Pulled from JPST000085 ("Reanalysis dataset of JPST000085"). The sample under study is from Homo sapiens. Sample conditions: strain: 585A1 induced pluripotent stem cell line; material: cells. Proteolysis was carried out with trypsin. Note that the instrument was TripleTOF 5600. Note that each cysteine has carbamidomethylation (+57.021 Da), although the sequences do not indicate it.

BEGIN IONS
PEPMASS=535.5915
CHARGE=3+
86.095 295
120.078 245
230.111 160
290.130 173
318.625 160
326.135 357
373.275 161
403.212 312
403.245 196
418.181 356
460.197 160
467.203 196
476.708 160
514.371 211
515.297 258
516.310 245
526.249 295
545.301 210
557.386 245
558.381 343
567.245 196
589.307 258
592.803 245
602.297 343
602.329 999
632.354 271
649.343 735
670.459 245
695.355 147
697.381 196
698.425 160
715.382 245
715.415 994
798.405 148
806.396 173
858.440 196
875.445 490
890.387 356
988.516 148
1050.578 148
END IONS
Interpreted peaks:
y4+	545.30
y5+ +G	602.33
y6+ +L	715.42
y7+ +C	875.45
y8+ +L	988.52
b3+ +SAA	230.11
b8+	890.39
imm L/I	86.10
First choice: SAAQVCLCLGQLER [good]
Elemental formula: C65H113N21O22S2
Matched intensity: 32%
Protein match: Bromodomain adjacent to zinc finger domain protein 2A (BAZ2A, Q9UIF9)
Position in protein: 1653-1666
Precursor neutral mass: 1603.753 Da